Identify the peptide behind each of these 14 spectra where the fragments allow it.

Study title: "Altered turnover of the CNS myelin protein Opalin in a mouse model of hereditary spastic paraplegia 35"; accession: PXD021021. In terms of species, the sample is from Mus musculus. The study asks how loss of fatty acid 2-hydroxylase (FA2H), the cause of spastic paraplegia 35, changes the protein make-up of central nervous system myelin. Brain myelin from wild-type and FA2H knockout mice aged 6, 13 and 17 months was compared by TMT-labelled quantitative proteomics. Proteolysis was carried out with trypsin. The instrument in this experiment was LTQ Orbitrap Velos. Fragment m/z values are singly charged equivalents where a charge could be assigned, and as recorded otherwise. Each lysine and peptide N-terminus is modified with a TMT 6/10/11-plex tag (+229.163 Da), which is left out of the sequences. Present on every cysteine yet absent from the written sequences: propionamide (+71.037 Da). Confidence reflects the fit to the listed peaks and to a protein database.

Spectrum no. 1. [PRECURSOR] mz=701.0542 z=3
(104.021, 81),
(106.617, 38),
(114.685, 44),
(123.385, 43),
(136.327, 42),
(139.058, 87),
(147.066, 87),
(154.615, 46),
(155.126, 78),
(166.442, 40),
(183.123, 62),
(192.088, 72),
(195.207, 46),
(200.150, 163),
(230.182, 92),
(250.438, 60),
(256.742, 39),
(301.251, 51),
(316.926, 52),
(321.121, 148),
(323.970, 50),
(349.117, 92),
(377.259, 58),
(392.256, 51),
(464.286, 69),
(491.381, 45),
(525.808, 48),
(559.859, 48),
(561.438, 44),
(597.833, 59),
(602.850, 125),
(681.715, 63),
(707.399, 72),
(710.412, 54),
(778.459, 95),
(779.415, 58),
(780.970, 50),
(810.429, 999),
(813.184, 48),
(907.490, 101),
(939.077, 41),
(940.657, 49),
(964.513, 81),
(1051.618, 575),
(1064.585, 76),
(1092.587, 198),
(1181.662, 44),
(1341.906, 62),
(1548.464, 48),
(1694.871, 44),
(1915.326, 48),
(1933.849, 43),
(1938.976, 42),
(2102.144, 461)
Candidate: unassigned

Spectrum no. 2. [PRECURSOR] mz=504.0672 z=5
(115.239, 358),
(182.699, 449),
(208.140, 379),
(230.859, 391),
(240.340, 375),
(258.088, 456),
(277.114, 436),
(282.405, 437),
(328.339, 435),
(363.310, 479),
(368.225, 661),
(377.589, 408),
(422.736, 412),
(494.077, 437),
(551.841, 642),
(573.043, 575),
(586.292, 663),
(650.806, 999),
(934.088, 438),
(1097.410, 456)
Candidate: none found

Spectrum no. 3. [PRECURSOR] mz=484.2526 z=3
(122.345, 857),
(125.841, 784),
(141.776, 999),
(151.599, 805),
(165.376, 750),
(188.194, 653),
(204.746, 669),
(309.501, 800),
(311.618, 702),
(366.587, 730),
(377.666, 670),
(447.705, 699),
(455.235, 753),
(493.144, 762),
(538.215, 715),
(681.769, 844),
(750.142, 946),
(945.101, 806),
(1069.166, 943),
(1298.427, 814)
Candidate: not identified

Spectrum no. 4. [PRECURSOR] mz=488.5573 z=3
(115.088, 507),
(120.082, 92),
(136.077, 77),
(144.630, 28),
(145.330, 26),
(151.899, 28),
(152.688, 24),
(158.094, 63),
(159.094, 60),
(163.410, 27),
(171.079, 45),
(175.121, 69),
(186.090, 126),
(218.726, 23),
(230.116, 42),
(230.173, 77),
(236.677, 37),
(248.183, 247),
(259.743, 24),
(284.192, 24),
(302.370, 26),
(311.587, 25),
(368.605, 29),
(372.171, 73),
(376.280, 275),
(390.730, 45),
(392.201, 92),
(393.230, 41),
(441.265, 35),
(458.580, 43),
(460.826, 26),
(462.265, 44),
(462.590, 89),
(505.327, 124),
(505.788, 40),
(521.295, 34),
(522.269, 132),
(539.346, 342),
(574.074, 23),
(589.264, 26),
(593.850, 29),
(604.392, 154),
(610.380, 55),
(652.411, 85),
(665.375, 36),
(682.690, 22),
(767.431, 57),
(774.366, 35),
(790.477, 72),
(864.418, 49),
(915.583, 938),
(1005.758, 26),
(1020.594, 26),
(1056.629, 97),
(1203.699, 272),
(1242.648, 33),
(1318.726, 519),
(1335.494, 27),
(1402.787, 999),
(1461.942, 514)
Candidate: no peptide assigned

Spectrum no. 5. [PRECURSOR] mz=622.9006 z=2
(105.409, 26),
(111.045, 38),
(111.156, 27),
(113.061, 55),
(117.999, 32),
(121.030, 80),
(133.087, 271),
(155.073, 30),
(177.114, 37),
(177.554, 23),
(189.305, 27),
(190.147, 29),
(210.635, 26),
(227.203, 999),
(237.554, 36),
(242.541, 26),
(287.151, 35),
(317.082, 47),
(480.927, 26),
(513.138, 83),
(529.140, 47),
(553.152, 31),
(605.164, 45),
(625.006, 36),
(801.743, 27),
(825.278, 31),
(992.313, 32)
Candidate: no confident match

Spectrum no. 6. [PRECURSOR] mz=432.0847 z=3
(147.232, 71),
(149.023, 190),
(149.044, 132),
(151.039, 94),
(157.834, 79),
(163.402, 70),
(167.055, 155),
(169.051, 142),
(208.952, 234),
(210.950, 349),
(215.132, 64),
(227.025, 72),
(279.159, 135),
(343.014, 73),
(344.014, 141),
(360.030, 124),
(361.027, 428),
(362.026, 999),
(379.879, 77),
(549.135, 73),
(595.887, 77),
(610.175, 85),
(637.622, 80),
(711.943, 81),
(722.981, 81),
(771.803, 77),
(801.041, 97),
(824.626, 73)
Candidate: no peptide assigned

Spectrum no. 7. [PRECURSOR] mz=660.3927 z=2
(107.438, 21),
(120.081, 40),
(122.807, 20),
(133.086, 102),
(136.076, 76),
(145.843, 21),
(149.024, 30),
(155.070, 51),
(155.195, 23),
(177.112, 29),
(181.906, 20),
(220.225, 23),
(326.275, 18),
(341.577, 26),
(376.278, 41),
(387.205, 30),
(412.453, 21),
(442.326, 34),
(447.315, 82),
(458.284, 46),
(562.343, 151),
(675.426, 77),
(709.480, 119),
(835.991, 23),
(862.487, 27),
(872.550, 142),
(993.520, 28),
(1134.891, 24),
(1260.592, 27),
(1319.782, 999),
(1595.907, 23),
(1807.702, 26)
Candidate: unassigned

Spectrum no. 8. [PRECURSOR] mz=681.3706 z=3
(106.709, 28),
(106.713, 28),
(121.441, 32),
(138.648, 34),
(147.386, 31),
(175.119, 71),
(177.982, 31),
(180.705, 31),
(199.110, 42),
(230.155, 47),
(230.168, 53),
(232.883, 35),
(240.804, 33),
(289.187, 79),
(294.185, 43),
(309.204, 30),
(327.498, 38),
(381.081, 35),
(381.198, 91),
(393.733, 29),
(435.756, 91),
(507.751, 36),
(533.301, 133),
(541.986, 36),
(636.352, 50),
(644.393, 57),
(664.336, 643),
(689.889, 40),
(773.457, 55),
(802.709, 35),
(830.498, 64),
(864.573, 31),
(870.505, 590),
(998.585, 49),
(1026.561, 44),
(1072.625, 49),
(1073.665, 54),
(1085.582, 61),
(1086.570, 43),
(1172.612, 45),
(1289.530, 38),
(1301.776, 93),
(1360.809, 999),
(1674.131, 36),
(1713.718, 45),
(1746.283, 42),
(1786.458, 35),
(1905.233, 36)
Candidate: AMTMPPVSQPEGSIVLR [good]
Error: -0.2 ppm
Intensity explained: 40%
Bond coverage: 6 of 16
From protein: Spectrin beta chain (Sptbn2, Q68FG2)
Species: Mus musculus
Assigned peaks: 175.119 = y1 +R | 773.457 = y7 | 870.505 = y8 +P | 435.756 = y8^2 | 1085.582 = y10 +SQ | 689.889 = y13^2 +PPV | 533.301 = b3 +AMT | 664.336 = b4 +M | 1172.612 = b9

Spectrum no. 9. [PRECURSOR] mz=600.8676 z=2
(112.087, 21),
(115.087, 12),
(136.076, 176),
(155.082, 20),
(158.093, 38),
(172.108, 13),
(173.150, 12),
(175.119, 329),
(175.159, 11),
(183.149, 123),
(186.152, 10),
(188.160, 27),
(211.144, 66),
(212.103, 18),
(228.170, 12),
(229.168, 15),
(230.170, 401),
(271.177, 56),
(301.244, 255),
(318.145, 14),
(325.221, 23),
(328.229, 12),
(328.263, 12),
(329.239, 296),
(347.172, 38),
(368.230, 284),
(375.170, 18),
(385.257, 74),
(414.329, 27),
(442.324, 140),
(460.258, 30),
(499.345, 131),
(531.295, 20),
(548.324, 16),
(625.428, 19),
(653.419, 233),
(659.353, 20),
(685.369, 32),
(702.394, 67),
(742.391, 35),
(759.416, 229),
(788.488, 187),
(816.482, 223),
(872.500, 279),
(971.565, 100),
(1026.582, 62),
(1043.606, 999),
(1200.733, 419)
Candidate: VIGPGYPIR [firm]
Error: -1.9 ppm
Intensity explained: 75%
Bond coverage: 6 of 8
From protein: Myelin-oligodendrocyte glycoprotein (Mog, Q61885)
Species: Mus musculus
Assigned peaks: 175.119 = y1 +R | 385.257 = y3 +PI | 548.324 = y4 +Y | 702.394 = y6 +PG | 759.416 = y7 +G | 872.500 = y8 +I | 329.239 = b1 +V | 442.324 = b2 +I | 499.345 = b3 +G | 653.419 = b5 +PG | 816.482 = b6 +Y | 158.093 = y1-17 | 271.177 = y2-17 | 368.230 = y3-17 | 531.295 = y4-17 | 685.369 = y6-17 | 742.391 = y7-17 | 301.244 = a1 | 414.329 = a2 | 625.428 = a5 | 788.488 = a6 | 1200.733 = precursor | 155.082 = internal GP | 183.149 = internal PI-28 | 211.144 = internal PI | 212.103 = internal GPG | 318.145 = internal PGY | 112.087 = R-17 immonium | 136.076 = Y immonium | 230.170 = whole tag

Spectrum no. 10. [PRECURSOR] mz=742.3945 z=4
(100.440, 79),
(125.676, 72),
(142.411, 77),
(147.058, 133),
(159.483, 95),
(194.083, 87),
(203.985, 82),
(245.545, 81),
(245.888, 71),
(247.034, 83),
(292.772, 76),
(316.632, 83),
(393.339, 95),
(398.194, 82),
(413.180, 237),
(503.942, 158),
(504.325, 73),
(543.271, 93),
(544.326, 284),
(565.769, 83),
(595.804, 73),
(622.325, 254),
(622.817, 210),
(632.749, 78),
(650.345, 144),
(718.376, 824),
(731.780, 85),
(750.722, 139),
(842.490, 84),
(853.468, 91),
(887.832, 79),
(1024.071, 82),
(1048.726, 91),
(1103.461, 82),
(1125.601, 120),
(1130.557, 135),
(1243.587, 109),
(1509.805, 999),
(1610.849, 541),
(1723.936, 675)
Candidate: NSLCPSGGNILTPLLQQDCHQK [good]
Error: -1.0 ppm
Intensity explained: 60%
Bond coverage: 8 of 21
From protein: CD81 antigen (Cd81, P35762)
Species: Mus musculus
Assigned peaks: 504.325 = y2 +QK | 650.345 = y8^2 | 1509.805 = y10 +PL | 503.942 = y10^3 | 1610.849 = y11 +T | 1723.936 = y12 +L | 544.326 = b3 +NSL | 718.376 = b4 +C | 1130.557 = b9 | 853.468 = y12-18^2 | 1024.071 = y16-18^2 | 413.180 = internal PSGGN

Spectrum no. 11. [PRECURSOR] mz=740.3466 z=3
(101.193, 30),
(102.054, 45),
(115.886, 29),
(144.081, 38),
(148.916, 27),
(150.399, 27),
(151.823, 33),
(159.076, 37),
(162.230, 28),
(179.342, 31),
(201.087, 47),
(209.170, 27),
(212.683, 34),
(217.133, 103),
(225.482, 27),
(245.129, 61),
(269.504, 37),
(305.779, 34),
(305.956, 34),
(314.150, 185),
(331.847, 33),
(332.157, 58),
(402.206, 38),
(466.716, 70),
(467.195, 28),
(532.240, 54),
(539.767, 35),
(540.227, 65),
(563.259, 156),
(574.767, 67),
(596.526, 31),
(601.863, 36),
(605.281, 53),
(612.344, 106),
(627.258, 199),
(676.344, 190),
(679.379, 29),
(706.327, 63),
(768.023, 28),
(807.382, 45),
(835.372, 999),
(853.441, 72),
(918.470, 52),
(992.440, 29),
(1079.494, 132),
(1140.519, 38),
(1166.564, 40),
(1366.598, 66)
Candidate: MEDTEPFSAELLSAM(ox)M(ox)R [good]
Error: +0.9 ppm
Intensity explained: 62%
Bond coverage: 7 of 16
From protein: Guanine nucleotide-binding protein G(o) subunit alpha (Gnao1, P18872)
Species: Mus musculus
Assigned peaks: 540.227 = y4 | 627.258 = y5 +S | 605.281 = b3 +MED | 706.327 = b4 +T | 835.372 = b5 +E | 1079.494 = b7 +PF | 1366.598 = b10 +SAE | 563.259 = y5-64 | 676.344 = y6-64 | 918.470 = y8-64 | 159.076 = internal SA | 201.087 = internal AE | 217.133 = internal PF-28 | 245.129 = internal PF | 532.240 = internal PFSAE | 102.054 = E immonium

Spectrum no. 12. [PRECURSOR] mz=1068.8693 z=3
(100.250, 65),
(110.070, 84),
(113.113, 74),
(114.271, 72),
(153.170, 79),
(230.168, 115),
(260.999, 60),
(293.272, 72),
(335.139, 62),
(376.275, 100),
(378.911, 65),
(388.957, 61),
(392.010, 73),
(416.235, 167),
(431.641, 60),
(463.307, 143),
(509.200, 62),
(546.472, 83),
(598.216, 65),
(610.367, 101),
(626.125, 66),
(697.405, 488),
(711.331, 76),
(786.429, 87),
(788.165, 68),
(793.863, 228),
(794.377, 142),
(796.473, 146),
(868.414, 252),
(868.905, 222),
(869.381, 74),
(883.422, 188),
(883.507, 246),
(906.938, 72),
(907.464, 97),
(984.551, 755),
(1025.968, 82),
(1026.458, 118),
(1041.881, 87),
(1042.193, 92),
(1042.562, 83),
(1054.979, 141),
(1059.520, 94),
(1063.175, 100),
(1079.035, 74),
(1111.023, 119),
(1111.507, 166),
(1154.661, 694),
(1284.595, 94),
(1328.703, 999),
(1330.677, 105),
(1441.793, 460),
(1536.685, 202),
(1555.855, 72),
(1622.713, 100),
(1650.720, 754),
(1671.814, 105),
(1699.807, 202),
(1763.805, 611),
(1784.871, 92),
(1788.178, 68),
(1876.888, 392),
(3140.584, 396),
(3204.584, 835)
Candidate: ADQELM(ox)TYSHDNIICGITSVSFSK [firm]
Error: -0.7 ppm
Intensity explained: 64%
Bond coverage: 14 of 23
From protein: Guanine nucleotide-binding protein G(I)/G(S)/G(T) subunit beta-1 (Gnb1, P62874)
Species: Mus musculus
Assigned peaks: 376.275 = y1 +K | 463.307 = y2 +S | 697.405 = y4 +SF | 796.473 = y5 +V | 883.507 = y6 +S | 984.551 = y7 +T | 1154.661 = y9 +GI | 1328.703 = y10 +C | 1441.793 = y11 +I | 416.235 = b2 +AD | 1284.595 = b9 | 711.331 = b10^2 +H | 1536.685 = b11 +D | 1650.720 = b12 +N | 1763.805 = b13 +I | 1876.888 = b14 +I | 1025.968 = b15^2 +C | 1111.023 = b17^2 +GI | 1699.807 = b13-64 | 3204.584 = precursor | 110.070 = H immonium | 230.168 = whole tag

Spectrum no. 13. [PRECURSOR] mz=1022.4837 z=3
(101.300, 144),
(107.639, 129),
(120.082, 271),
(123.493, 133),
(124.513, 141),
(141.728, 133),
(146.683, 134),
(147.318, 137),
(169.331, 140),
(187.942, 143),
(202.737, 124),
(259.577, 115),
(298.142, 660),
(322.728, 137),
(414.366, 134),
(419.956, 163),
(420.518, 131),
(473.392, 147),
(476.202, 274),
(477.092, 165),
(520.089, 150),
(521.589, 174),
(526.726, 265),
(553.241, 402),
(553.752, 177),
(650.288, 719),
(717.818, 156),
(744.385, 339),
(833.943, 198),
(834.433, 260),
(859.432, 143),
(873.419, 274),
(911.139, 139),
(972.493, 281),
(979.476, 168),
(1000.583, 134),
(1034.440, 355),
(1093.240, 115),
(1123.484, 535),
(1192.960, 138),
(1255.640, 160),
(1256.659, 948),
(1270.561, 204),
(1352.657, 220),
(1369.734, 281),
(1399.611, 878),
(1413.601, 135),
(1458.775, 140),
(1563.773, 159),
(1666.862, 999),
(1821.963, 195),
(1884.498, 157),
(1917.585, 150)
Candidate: MCDPGM(ox)TAFEPEALGNLVEGLDFHR [good]
Error: -0.1 ppm
Intensity explained: 52%
Bond coverage: 9 of 24
From protein: Calcium/calmodulin-dependent protein kinase type II subunit alpha (Camk2a, P11798)
Species: Mus musculus
Assigned peaks: 744.385 = y6 | 873.419 = y7 +E | 972.493 = y8 +V | 1256.659 = y11 +GNL | 1369.734 = y12 +L | 1666.862 = y15 +PEA | 833.943 = y15^2 | 650.288 = b3 +MCD | 1123.484 = b8 | 1270.561 = b9 +F | 1399.611 = b10 +E | 1034.440 = b7-18 | 298.142 = internal PEA | 120.082 = F immonium

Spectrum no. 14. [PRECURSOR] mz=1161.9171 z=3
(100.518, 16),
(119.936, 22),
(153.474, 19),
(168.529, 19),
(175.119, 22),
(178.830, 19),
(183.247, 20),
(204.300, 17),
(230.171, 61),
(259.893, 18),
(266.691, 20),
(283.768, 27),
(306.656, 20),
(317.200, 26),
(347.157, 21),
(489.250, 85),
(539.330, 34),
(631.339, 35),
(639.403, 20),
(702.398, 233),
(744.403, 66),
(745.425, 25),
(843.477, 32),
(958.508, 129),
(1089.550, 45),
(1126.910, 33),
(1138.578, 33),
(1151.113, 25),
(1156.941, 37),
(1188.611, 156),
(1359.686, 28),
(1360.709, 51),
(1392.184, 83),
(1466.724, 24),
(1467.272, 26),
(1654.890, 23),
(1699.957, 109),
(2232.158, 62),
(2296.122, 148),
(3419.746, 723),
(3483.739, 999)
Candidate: SGDAAIVDMVPGKPM(ox)CVESFSDYPPLGR [good]
Error: +0.1 ppm
Intensity explained: 59%
Bond coverage: 11 of 27
From protein: Elongation factor 1-alpha 1 (Eef1a1, P10126)
Species: Mus musculus
Assigned peaks: 175.119 = y1 +R | 539.330 = y5 | 702.398 = y6 +Y | 2296.122 = y18 | 317.200 = b1 +S | 489.250 = b3 +GD | 744.403 = b6 +AAI | 843.477 = b7 +V | 958.508 = b8 +D | 1089.550 = b9 +M | 1188.611 = b10 +V | 1699.957 = b13 +PGK | 3483.739 = precursor | 230.171 = whole tag